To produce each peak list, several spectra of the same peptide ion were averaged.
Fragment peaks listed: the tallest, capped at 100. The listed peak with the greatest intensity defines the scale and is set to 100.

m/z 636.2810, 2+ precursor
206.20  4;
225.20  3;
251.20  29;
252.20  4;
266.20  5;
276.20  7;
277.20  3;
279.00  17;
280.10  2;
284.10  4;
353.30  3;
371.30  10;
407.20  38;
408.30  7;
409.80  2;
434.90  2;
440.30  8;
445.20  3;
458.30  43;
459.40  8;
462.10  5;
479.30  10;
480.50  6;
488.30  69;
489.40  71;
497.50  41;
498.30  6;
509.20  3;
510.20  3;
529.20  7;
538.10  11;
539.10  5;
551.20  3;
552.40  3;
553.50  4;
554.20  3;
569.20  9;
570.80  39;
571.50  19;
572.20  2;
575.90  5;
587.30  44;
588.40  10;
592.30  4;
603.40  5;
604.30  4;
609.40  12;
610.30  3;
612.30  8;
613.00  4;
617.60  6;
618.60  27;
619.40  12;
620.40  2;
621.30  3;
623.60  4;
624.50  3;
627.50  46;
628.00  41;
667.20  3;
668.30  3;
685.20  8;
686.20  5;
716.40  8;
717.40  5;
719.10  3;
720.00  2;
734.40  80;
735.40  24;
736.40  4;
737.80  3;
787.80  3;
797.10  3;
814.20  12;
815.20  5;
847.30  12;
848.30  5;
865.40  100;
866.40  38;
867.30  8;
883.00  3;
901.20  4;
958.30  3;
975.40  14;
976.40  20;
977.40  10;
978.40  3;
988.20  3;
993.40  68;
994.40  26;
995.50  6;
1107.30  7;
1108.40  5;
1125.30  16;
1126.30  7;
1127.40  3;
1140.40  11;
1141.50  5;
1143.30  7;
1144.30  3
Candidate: MFQMFESSHK, probability 0.99
Mods: none
Elemental formula: C56H82N14O16S2
Calculated mass: 1270.5475 Da
Share of listed intensity explained: 64%
Cleavages seen: 9 of 9
Order not shown by the fragments: none
Matched peaks: 284.10: y2+, 371.30: y3+, 458.30: y4+, 587.30: y5+, 734.40: y6+, 865.40: y7+, 993.40: y8+, 497.50: y8++, 1140.40: y9+, 570.80: y9++, 279.00: b2+, 407.20: b3+, 538.10: b4+, 685.20: b5+, 814.20: b6+, 1125.30: b9+, 266.20: y2-H2O+, 353.30: y3-H2O+, 440.30: y4-H2O+, 569.20: y5-H2O+, 716.40: y6-H2O+, 847.30: y7-H2O+, 975.40: y8-H2O+, 976.40: y8-NH3+, 667.20: b5-H2O+, 251.20: a2+, 510.20: a4+, 627.50: parent-H2O++, 408.30: b3+ iso1, 459.40: y4+ iso1, 539.10: b4+ iso1, 588.40: y5+ iso1, 686.20: b5+ iso1, 735.40: y6+ iso1, 815.20: b6+ iso1, 866.40: y7+ iso1, 977.40: y8-NH3+ iso1, 994.40: y8+ iso1, 1126.30: b9+ iso1, 1141.50: y9+ iso1

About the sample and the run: The sample derives from Rattus norvegicus. Fragmentation was done with CID. Fragment tolerance: 0.5 m/z.